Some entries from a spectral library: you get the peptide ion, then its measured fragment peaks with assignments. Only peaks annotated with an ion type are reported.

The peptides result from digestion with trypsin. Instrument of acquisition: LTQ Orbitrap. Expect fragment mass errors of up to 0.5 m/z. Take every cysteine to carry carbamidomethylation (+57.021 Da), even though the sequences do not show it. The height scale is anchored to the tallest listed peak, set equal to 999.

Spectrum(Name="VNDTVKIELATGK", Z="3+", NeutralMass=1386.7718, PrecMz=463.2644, mz=np.array([305.33,376.34,413.23,480.09,489.43,530.54,588.12,618.51,644.94,731.42]), relInt=np.array([27,67,37,134,105,201,999,47,280,31]), ion=["y3","y4","b4-NH3","y9++","y5","y10++","y11++","y6","y12++","y7"])
Estimated probability: 0.99

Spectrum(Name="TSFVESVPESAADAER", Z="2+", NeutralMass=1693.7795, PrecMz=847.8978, mz=np.array([435.03,490.30,546.07,561.15,564.03,633.13,651.04,719.27,732.16,733.08,750.12,751.17,829.36,945.30,946.33,1044.31,1131.39,1132.42,1260.39,1261.40]), relInt=np.array([17,24,15,35,27,20,27,25,356,115,225,65,27,999,435,65,65,29,45,33]), ion=["b4","y4","b5-H2O","y5","b5","b6-H2O","b6","y7","b7-H2O","b7-H2O M+1","b7","b7 M+1","b8-H2O","y9","y9 M+1","y10","y11","y11 M+1","y12","y12 M+1"])
Estimated probability: 0.99

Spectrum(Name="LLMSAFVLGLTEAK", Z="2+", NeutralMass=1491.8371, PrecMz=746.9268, mz=np.array([448.14,516.02,561.05,618.24,619.21,663.12,731.30,732.34,737.87,762.18,830.34,831.45,857.14,858.17,875.19,876.24,932.15,933.20,977.35,978.33,1045.13,1046.17,1146.17,1147.24,1266.33,1346.40,1347.39]), relInt=np.array([354,138,227,999,234,192,300,93,299,171,165,87,178,86,714,284,224,91,279,145,384,232,552,218,108,112,71]), ion=["y4","b5","y5","y6","y6 M+1","b6","y7","y7 M+1","precursor-H2O++","b7","y8","y8 M+1","b8-H2O","b8-H2O M+1","b8","b8 M+1","b9","b9 M+1","y9","y9 M+1","b10","b10 M+1","b11","b11 M+1","y12","b13","b13 M+1"])
Estimated probability: 0.99

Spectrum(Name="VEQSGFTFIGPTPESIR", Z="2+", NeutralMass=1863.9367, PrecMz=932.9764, mz=np.array([601.41,683.11,799.35,800.37,818.86,856.38,857.48,896.16,924.04,969.43,970.40,991.40,992.36,1009.18,1010.21,1048.32,1066.18,1067.15,1116.41,1163.32,1164.33,1217.46,1264.29]), relInt=np.array([133,72,245,92,64,999,370,142,228,245,98,188,198,438,217,73,132,102,95,181,90,80,75]), ion=["y5","y12++","y7","y7 M+1","y15++","y8","y8 M+1","b8","precursor-H2O++","y9","y9 M+1","b9-H2O","b9-NH3","b9","b9 M+1","b10-H2O","b10","b10 M+1","y10","b11","b11 M+1","y11","b12"])
Estimated probability: 0.99